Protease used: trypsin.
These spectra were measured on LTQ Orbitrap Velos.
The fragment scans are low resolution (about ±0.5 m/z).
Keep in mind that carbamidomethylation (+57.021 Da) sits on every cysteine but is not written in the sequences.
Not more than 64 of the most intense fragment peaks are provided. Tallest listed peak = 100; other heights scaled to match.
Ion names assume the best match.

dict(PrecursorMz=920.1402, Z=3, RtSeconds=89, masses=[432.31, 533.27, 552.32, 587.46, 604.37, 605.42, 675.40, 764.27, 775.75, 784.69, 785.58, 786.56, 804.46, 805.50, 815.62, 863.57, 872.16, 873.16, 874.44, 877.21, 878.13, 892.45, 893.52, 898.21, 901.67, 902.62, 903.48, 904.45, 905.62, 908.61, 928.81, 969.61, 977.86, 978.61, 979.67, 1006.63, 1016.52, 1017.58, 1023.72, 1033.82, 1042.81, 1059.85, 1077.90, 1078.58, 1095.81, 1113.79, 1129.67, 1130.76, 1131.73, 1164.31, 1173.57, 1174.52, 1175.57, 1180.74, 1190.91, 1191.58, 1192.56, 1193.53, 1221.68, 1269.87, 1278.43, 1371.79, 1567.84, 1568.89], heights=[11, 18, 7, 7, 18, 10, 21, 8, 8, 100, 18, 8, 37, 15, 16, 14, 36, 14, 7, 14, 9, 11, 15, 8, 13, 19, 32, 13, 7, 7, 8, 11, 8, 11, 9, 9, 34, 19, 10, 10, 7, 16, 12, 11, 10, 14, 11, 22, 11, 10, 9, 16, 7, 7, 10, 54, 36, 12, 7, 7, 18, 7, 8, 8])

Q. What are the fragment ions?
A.
432.31	y4+
533.27	y5+
604.37	y6+
675.40	y7+
784.69	y15++
804.46	y8+
805.50	y8+ iso1
815.62	b15++
872.16	b16++
874.44	b8-H2O+
877.21	y17++
892.45	b8+
903.48	y9+
904.45	y9+ iso1
928.81	b17++
969.61	y19++
1006.63	b9+
1016.52	y10+
1017.58	y10+ iso1
1042.81	b19++
1077.90	y21++ or b20++
1113.79	b21++
1129.67	y11+
1164.31	b22++
1173.57	b11-H2O+
1174.52	b11-NH3+
1175.57	b11-NH3+ iso1
1191.58	b11+
1192.56	b11+ iso1
1221.68	b23++
1278.43	b24++
1371.79	y13+
1567.84	y15+
1568.89	y15+ iso1

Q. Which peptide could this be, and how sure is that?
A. LVTYQTDANGQPVNQILVEAATDIGK
Match confidence: confident, 99%
Runners-up: none in contention

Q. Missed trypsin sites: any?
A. Missed sites: 0.

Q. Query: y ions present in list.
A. y4, y5, y6, y7, y8, y9, y10, y11, y13, y15, y17 and y19.